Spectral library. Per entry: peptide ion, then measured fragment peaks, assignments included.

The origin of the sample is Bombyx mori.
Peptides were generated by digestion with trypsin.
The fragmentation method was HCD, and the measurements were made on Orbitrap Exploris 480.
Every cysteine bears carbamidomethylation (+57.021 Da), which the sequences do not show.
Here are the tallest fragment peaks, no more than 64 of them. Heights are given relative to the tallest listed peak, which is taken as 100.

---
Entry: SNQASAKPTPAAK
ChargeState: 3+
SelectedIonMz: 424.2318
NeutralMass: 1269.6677
peak_list:
- {mz: 136.076, intensity: 32}
- {mz: 141.104, intensity: 9, ion: "int(PA-CO)"}
- {mz: 147.114, intensity: 97, ion: "y1"}
- {mz: 157.062, intensity: 41}
- {mz: 157.098, intensity: 21}
- {mz: 169.099, intensity: 11, ion: "int(PA)"}
- {mz: 172.109, intensity: 11}
- {mz: 174.088, intensity: 12, ion: "a2"}
- {mz: 175.120, intensity: 84}
- {mz: 184.072, intensity: 10, ion: "b2-H2O"}
- {mz: 185.057, intensity: 39, ion: "b2-NH3"}
- {mz: 185.166, intensity: 10}
- {mz: 197.129, intensity: 11}
- {mz: 199.109, intensity: 8, ion: "int(PT)"}
- {mz: 200.140, intensity: 25, ion: "y2-H2O"}
- {mz: 202.083, intensity: 46, ion: "b2"}
- {mz: 218.151, intensity: 44, ion: "y2"}
- {mz: 219.109, intensity: 12}
- {mz: 223.109, intensity: 12}
- {mz: 223.156, intensity: 16}
- {mz: 226.083, intensity: 8}
- {mz: 228.275, intensity: 10}
- {mz: 229.157, intensity: 14}
- {mz: 240.135, intensity: 20, ion: "int(PAA)"}
- {mz: 243.111, intensity: 16, ion: "int(NQ)"}
- {mz: 245.127, intensity: 13}
- {mz: 249.057, intensity: 8}
- {mz: 251.104, intensity: 12}
- {mz: 251.151, intensity: 15}
- {mz: 252.099, intensity: 11}
- {mz: 258.145, intensity: 17}
- {mz: 262.142, intensity: 14}
- {mz: 289.191, intensity: 12, ion: "y3"}
- {mz: 311.175, intensity: 10}
- {mz: 313.115, intensity: 19, ion: "b3-NH3"}
- {mz: 330.144, intensity: 9, ion: "b3"}
- {mz: 339.130, intensity: 11}
- {mz: 380.230, intensity: 18}
- {mz: 386.244, intensity: 77, ion: "y4"}
- {mz: 407.205, intensity: 15}
- {mz: 408.180, intensity: 13}
- {mz: 415.720, intensity: 8}
- {mz: 434.198, intensity: 11}
- {mz: 435.758, intensity: 13, ion: "y9^2"}
- {mz: 438.237, intensity: 11, ion: "int(PTPAA)"}
- {mz: 471.273, intensity: 21, ion: "y10^2"}
- {mz: 487.286, intensity: 11, ion: "y5"}
- {mz: 501.253, intensity: 8}
- {mz: 505.235, intensity: 15}
- {mz: 526.304, intensity: 13, ion: "y11-H2O^2"}
- {mz: 526.790, intensity: 23, ion: "y11-NH3^2"}
- {mz: 540.309, intensity: 10}
- {mz: 557.276, intensity: 11}
- {mz: 566.324, intensity: 18}
- {mz: 567.336, intensity: 10}
- {mz: 575.801, intensity: 11}
- {mz: 584.343, intensity: 100, ion: "y6"}
- {mz: 620.266, intensity: 58}
- {mz: 648.321, intensity: 9}
- {mz: 665.312, intensity: 25}
- {mz: 712.441, intensity: 14, ion: "y7"}
- {mz: 748.333, intensity: 9}
- {mz: 752.339, intensity: 22}
- {mz: 870.515, intensity: 16, ion: "y9"}
Reliability: confident, 99%

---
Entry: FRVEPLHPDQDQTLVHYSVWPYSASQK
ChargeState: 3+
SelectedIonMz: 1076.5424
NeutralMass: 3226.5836
peak_list:
- {mz: 257.163, intensity: 10, ion: "y2-H2O"}
- {mz: 258.146, intensity: 15, ion: "y2-NH3"}
- {mz: 275.173, intensity: 11, ion: "y2"}
- {mz: 301.132, intensity: 11, ion: "int(HY)"}
- {mz: 335.138, intensity: 10}
- {mz: 362.206, intensity: 36, ion: "y3"}
- {mz: 433.244, intensity: 13, ion: "y4"}
- {mz: 520.276, intensity: 22, ion: "y5"}
- {mz: 532.292, intensity: 25, ion: "b4"}
- {mz: 667.834, intensity: 13, ion: "b11^2"}
- {mz: 683.342, intensity: 10, ion: "y6"}
- {mz: 705.376, intensity: 8}
- {mz: 718.355, intensity: 8}
- {mz: 726.854, intensity: 14, ion: "y12^2"}
- {mz: 727.354, intensity: 15, ion: "y12^2+i"}
- {mz: 731.862, intensity: 11, ion: "b12^2"}
- {mz: 742.430, intensity: 18, ion: "b6"}
- {mz: 762.386, intensity: 8, ion: "y7-H2O"}
- {mz: 763.371, intensity: 8, ion: "y7-NH3"}
- {mz: 773.383, intensity: 23, ion: "b13-H2O^2"}
- {mz: 780.394, intensity: 100, ion: "y7"}
- {mz: 824.934, intensity: 8}
- {mz: 825.433, intensity: 9}
- {mz: 829.923, intensity: 13, ion: "b14-H2O^2"}
- {mz: 838.931, intensity: 23, ion: "b14^2"}
- {mz: 839.429, intensity: 27, ion: "b14^2+i"}
- {mz: 851.496, intensity: 10, ion: "a7"}
- {mz: 879.490, intensity: 71, ion: "b7"}
- {mz: 888.467, intensity: 25, ion: "b15^2"}
- {mz: 888.965, intensity: 31, ion: "b15^2+i"}
- {mz: 942.997, intensity: 8}
- {mz: 948.474, intensity: 11}
- {mz: 956.995, intensity: 25, ion: "b16^2"}
- {mz: 966.475, intensity: 41, ion: "y8"}
- {mz: 1038.531, intensity: 16, ion: "b17^2"}
- {mz: 1065.544, intensity: 11, ion: "y9"}
- {mz: 1070.873, intensity: 13, ion: "parent-NH3^3"}
- {mz: 1073.049, intensity: 12}
- {mz: 1073.536, intensity: 21, ion: "b18-NH3^2"}
- {mz: 1082.050, intensity: 13, ion: "b18^2"}
- {mz: 1091.570, intensity: 21, ion: "b9"}
- {mz: 1122.579, intensity: 14, ion: "b19-H2O^2"}
- {mz: 1123.073, intensity: 21, ion: "b19-NH3^2"}
- {mz: 1131.585, intensity: 14, ion: "b19^2"}
- {mz: 1132.079, intensity: 22, ion: "b19^2+i"}
- {mz: 1152.575, intensity: 31, ion: "y10"}
- {mz: 1175.069, intensity: 9, ion: "y20^2"}
- {mz: 1175.572, intensity: 15, ion: "y20^2+i"}
- {mz: 1210.606, intensity: 9}
- {mz: 1224.616, intensity: 15, ion: "b20^2"}
- {mz: 1225.119, intensity: 31, ion: "b20^2+i"}
- {mz: 1315.642, intensity: 28, ion: "y11"}
- {mz: 1334.658, intensity: 19, ion: "b11"}
- {mz: 1434.701, intensity: 15, ion: "y12-H2O"}
- {mz: 1435.678, intensity: 13, ion: "y12-NH3"}
- {mz: 1452.703, intensity: 28, ion: "y12"}
- {mz: 1491.713, intensity: 14}
- {mz: 1492.713, intensity: 19}
- {mz: 1551.758, intensity: 11, ion: "y13"}
- {mz: 1677.842, intensity: 7}
- {mz: 1747.940, intensity: 9}
- {mz: 1748.917, intensity: 10}
- {mz: 1775.934, intensity: 23, ion: "b15"}
- {mz: 1777.899, intensity: 12}
Reliability: confident, 99%